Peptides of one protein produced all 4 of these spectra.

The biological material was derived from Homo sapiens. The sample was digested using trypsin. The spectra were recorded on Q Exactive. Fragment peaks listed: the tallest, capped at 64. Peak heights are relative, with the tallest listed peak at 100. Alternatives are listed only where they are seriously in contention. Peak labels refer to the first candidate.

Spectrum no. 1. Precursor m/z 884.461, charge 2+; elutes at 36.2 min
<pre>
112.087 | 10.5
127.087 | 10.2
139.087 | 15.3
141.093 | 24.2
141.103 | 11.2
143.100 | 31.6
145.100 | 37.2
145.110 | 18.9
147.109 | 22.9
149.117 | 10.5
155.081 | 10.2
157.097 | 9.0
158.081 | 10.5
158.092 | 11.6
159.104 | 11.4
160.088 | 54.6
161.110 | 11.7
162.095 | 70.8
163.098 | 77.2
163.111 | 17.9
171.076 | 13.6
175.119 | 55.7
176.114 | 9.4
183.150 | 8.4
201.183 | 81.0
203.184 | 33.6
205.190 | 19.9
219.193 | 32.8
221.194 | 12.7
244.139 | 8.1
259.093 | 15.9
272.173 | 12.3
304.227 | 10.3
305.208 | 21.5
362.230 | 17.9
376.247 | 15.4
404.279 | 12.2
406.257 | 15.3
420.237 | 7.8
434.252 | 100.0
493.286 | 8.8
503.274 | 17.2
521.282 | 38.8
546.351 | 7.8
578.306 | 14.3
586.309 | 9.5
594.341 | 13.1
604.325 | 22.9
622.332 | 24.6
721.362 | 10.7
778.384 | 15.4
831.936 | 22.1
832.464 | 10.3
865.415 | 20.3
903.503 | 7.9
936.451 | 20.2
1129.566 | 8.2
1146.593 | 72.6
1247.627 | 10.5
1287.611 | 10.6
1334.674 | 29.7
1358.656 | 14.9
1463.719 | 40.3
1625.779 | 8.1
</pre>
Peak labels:
* 112.087 = immonium R-NH3
* 158.092 = y1-NH3
* 175.119 = y1
* 406.257 = a1
* 434.252 = b1
* 493.286 = a2
* 503.274 = b2-H2O
* 521.282 = b2
* 594.341 = a3
* 604.325 = b3-H2O
* 622.332 = b3
* 721.362 = y6
* 778.384 = y7
* 832.464 = b5
* 865.415 = y8
* 903.503 = b6
* 936.451 = y9
* 1129.566 = y11-NH3
* 1146.593 = y11
* 1247.627 = y12
* 1334.674 = y13
Peptide call: [+304.2054]-ESTPLASGPSSFQR
Match confidence: very strong

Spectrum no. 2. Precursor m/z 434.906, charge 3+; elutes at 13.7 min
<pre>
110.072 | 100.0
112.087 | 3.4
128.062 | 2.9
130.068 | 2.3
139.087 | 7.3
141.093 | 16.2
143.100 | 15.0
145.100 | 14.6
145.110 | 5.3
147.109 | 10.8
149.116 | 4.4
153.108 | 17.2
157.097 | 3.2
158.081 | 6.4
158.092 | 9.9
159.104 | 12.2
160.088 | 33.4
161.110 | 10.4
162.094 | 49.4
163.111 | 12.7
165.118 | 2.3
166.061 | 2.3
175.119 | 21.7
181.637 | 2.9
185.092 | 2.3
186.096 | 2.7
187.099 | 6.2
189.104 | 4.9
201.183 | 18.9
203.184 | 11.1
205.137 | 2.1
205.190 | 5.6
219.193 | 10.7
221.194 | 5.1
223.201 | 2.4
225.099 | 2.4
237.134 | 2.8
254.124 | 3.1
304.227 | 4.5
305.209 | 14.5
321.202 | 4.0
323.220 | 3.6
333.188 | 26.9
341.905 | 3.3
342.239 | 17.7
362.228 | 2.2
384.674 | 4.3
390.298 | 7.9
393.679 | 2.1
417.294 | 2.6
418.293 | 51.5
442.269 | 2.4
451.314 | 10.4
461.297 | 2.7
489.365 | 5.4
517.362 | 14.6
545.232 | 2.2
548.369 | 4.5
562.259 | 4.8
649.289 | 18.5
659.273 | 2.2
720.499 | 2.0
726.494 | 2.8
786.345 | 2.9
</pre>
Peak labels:
* 110.072 = immonium H
* 112.087 = immonium R-NH3
* 158.092 = y1-NH3
* 175.119 = y1
* 225.099 = internal HS
* 237.134 = internal VH
* 333.188 = y3
* 362.228 = b4-H2O^2+
* 384.674 = y7-H2O^2+
* 390.298 = a1
* 393.679 = y7^2+
* 418.293 = b1
* 489.365 = a2
* 517.362 = b2
* 545.232 = y5-NH3
* 562.259 = y5
* 649.289 = y6
* 786.345 = y7
Peptide call: [+304.2054]-LVHSNDGTR
Match confidence: very strong

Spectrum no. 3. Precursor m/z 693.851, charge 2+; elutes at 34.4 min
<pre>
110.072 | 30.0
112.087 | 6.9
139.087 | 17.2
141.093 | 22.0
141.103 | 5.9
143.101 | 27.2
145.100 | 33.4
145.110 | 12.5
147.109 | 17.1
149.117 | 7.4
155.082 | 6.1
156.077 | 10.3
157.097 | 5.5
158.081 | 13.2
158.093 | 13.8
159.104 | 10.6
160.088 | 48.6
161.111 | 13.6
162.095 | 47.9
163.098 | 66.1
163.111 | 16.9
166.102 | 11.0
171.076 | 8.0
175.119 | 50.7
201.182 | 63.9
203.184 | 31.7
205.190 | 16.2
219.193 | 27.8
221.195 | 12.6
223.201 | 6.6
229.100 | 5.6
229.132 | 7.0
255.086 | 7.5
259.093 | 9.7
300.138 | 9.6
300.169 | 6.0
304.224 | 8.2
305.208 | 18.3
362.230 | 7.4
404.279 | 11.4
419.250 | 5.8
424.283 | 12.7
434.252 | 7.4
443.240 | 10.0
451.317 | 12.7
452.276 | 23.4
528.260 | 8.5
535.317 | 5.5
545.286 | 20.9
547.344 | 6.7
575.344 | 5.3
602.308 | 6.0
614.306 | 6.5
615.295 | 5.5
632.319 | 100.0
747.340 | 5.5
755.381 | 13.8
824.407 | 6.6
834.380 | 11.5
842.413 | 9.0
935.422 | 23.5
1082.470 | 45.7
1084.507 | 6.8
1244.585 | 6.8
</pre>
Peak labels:
* 112.087 = immonium R-NH3
* 158.093 = y1-NH3
* 175.119 = y1
* 229.132 = y2-NH3
* 300.138 = internal PMA
* 300.169 = y3-NH3
* 424.283 = a1
* 452.276 = b1
* 528.260 = y5-NH3
* 535.317 = b2-H2O
* 545.286 = y5
* 614.306 = y6-H2O
* 615.295 = y6-NH3
* 632.319 = y6
* 747.340 = y7
* 755.381 = b4
* 824.407 = b5-H2O
* 834.380 = y8
* 842.413 = b5
* 935.422 = y9
Peptide call: [+304.2054]-FTSDSPMAAR
Match confidence: very strong

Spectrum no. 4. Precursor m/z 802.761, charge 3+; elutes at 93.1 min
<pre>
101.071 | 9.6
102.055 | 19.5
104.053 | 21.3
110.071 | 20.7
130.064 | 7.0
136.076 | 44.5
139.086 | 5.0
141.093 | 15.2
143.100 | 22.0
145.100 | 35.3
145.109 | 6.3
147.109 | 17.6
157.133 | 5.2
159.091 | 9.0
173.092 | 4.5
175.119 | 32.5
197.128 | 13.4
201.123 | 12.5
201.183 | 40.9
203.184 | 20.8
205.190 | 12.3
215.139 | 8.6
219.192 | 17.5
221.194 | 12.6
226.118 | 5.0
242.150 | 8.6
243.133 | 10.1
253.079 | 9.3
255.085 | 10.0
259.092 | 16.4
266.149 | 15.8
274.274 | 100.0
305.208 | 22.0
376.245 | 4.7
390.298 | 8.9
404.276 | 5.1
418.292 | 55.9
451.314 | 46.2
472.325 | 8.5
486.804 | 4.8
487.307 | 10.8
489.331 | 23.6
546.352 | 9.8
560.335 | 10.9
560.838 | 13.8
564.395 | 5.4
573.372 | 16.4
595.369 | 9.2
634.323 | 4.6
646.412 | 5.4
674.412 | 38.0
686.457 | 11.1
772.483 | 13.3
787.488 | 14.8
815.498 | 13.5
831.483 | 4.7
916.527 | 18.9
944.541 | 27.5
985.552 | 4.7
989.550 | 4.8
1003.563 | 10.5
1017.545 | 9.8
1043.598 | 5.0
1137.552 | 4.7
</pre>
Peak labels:
* 101.071 = immonium Q
* 102.055 = immonium E
* 104.053 = immonium M
* 175.119 = y1
* 390.298 = a1
* 418.292 = b1
* 472.325 = y4
* 489.331 = b2
* 546.352 = b3
* 573.372 = y5
* 646.412 = a4
* 674.412 = b4
* 686.457 = y6
* 787.488 = b5
* 815.498 = y7
* 916.527 = b6
* 944.541 = y8
* 985.552 = b7-H2O
* 1003.563 = b7
* 1043.598 = y9
Peptide call: [+304.2054]-LAGQLESMNDVEELTALLR
Match confidence: very strong

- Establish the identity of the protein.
  Smoothelin (SMTN, P53814).

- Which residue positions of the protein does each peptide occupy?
  LAGQLESMNDVEELTALLR (82-100), ESTPLASGPSSFQR (313-326), FTSDSPMAAR (337-346), LVHSNDGTR (672-680).

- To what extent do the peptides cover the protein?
  Coverage = 52/917 residues = 6%.